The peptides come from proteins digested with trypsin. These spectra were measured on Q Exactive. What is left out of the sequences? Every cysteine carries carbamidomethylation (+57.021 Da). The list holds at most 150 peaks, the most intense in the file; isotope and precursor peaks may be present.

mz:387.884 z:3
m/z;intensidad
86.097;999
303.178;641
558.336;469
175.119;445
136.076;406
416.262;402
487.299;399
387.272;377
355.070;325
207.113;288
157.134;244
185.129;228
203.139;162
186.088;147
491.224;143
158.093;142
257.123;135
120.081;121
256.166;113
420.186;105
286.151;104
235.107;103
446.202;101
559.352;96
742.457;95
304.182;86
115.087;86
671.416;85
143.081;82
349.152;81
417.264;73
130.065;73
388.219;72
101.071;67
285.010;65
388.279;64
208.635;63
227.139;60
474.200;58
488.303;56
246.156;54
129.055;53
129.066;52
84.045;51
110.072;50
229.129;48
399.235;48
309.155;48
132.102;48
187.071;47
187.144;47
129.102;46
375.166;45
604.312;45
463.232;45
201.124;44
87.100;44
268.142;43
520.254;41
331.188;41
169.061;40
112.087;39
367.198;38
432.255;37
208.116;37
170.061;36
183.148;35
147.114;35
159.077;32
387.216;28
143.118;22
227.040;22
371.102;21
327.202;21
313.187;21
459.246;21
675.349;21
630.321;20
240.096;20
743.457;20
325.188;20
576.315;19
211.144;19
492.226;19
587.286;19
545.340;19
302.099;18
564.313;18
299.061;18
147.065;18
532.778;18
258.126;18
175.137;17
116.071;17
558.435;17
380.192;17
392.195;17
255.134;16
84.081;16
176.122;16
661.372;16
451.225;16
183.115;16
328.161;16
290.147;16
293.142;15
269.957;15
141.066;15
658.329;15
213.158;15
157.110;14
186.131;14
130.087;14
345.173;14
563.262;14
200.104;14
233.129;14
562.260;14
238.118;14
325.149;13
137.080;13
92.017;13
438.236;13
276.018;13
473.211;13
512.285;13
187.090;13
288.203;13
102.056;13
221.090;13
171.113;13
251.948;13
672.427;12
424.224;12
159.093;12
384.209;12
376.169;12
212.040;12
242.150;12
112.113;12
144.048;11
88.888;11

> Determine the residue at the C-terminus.
R = arginine.

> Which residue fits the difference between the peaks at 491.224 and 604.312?
The match is leucine or isoleucine (L/I): gap 113.088, residue mass 113.084.

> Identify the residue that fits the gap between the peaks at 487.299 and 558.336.
Here the gap is 71.037, a match for alanine (A) with its residue mass of 71.037.

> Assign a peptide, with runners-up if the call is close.
AYGQALAALGAR
Est. probability: 99%

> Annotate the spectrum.
imm. Q-NH3: 84.05
imm. L/I: 86.10
imm. L/I M+1: 87.10
imm. Q: 101.07
imm. R-NH3: 112.09
int AA-CO: 115.09
int GA: 129.07
imm. Y: 136.08
imm. Y M+1: 137.08
int AA: 143.08
int LG-CO: 143.12
y1-H2O: 157.11
int AL-CO: 157.13
y1-NH3: 158.09
int LG: 171.11
y1: 175.12
y1 M+1: 176.12
int AL: 185.13
int GQ: 186.09
int AL M+1: 186.13
int GQ M+1: 187.09
int QA: 200.10
a2: 207.11
a2 M+1: 208.12
y4++: 208.64
int YG: 221.09
y2-NH3: 229.13
b2: 235.11
int ALG: 242.15
y2: 246.16
int ALA: 256.17
int GQA: 257.12
int GQA M+1: 258.13
y3-NH3: 286.15
y3: 303.18
y3 M+1: 304.18
int QAL: 313.19
int ALAA: 327.20
int YGQ: 349.15
a4: 392.20
y4-NH3: 399.24
y4: 416.26
y4 M+1: 417.26
b4: 420.19
a5: 463.23
b5-H2O: 473.21
b5-NH3: 474.20
y5: 487.30
y5 M+1: 488.30
b5: 491.22
b5 M+1: 492.23
y6: 558.34
a6: 576.32
b6-NH3: 587.29
b6: 604.31
y7: 671.42
b7: 675.35
y8: 742.46
y8 M+1: 743.46

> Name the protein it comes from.
Transketolase (TK) (tktB, Q0RP63), residues 280 to 291.

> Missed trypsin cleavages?
Zero.

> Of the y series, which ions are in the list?
y1, y2, y3, y4, y5, y6, y7 and y8.